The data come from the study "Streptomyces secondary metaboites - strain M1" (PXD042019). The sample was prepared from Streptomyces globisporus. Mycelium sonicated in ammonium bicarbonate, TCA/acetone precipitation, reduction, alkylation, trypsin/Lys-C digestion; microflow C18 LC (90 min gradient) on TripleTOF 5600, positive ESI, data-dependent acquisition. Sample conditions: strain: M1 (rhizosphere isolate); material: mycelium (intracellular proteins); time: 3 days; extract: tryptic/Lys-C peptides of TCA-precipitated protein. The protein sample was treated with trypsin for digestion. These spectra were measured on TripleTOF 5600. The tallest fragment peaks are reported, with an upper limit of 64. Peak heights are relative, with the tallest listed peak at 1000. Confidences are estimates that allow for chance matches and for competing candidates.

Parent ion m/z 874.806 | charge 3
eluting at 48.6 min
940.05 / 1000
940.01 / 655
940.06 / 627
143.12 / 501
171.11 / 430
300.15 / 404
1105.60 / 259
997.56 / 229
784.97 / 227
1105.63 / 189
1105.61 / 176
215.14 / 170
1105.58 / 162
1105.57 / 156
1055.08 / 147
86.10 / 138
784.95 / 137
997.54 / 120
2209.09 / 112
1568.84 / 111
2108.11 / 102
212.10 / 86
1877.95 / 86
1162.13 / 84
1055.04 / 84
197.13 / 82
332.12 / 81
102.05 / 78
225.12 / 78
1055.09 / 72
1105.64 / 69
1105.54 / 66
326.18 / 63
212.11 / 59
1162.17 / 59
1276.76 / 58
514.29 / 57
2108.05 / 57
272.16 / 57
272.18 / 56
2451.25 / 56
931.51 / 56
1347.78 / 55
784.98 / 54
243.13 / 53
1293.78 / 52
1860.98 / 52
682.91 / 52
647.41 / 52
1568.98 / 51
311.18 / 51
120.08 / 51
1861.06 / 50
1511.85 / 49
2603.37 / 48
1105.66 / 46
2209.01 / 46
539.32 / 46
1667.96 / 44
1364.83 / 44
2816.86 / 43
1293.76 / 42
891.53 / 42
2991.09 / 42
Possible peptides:
1) GIEITDDPNVGFAGANVALLVGARPR (0.90)
Modifications: none
Molecular formula: C115H188N34O36
Calculated mass: 2621.3925 Da
Intensity explained: 48%
Bonds covered: 12 of 25
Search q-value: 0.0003
From protein: Malate dehydrogenase (mdh, A0ABM9GRL2)
Protein positions: 68-93
Order not fixed by the main ion series: G1-I2, G14-R26
Assigned peaks:
1293.78	y13+
1364.83	y14+
682.91	y14++
1511.85	y15+
784.95	y16++
1667.96	y17+
891.53	y18++
940.05	y19++
997.54	y20++
1055.08	y21++
1105.58	y22++
1162.13	y23++
171.11	b2+
300.15	b3+
514.29	b5+
1276.76	y13-NH3+
1347.78	y14-NH3+
931.51	y19-NH3++
143.12	a2+
272.16	a3+
197.13	internal IT-H2O
215.14	internal IT
243.13	internal IE
86.10	imm. L/I
102.05	imm. E